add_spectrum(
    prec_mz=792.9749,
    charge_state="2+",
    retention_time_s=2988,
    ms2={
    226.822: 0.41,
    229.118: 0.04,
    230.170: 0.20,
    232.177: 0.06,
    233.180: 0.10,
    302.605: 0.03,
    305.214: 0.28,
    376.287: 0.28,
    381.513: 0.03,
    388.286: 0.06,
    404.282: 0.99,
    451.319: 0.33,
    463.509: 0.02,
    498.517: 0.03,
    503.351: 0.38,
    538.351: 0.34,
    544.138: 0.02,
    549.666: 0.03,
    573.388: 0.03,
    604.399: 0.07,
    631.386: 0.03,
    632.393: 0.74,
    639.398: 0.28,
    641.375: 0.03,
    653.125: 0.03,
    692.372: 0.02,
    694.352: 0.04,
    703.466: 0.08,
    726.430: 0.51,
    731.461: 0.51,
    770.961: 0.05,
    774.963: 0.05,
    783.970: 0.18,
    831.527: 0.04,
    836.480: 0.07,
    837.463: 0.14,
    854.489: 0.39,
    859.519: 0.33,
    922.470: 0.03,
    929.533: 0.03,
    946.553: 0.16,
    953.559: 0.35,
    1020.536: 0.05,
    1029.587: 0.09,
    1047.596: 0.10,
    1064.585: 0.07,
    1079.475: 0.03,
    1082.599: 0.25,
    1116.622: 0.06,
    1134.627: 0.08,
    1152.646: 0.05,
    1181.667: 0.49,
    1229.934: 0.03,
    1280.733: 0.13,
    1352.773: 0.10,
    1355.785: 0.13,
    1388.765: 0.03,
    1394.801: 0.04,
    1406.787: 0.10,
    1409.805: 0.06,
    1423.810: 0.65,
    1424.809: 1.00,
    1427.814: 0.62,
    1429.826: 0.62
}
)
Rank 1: (tmtpro)-VVEVQSTSK(tmtpro)
ID confidence: 99%
Molecular formula: C57[13C]14H123N13[15N]4O22
Calculated mass: 1583.9380 Da
Intensity explained: 61%
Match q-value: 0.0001
Neutral mass: 1583.935 Da
Stretches of unproven order: none
Annotation:
- 229.118: internal-VE
- 305.214: intact tag
- 376.287: a1
- 404.282: b1
- 451.319: y1
- 503.351: b2
- 538.351: y2
- 604.399: a3
- 632.393: b3
- 639.398: y3
- 703.466: a4
- 726.430: y4
- 731.461: b4
- 783.970: precursor-H2O²⁺
- 831.527: a5
- 836.480: y5-H2O
- 837.463: y5-NH3
- 854.489: y5
- 859.519: b5
- 929.533: b6-NH3
- 946.553: b6
- 953.559: y6
- 1029.587: b7-H2O
- 1047.596: b7
- 1064.585: y7-H2O
- 1082.599: y7
- 1116.622: b8-H2O
- 1134.627: b8
- 1181.667: y8

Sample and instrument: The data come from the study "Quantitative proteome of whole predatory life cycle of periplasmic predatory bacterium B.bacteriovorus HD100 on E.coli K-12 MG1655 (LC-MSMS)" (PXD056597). The sample analysed here came from Bdellovibrio bacteriovorus HD100. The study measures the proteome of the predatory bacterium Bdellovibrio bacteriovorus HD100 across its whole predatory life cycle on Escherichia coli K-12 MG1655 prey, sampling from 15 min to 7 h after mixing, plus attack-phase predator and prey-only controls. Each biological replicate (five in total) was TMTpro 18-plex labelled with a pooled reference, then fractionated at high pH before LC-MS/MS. Recorded for this sample: strain: HD100 and K-12 MG1655; material: cell pellet; genotype: wild type; medium: Ca/HEPES buffer. For digestion, trypsin was used. Acquisition was done on Orbitrap Fusion Lumos.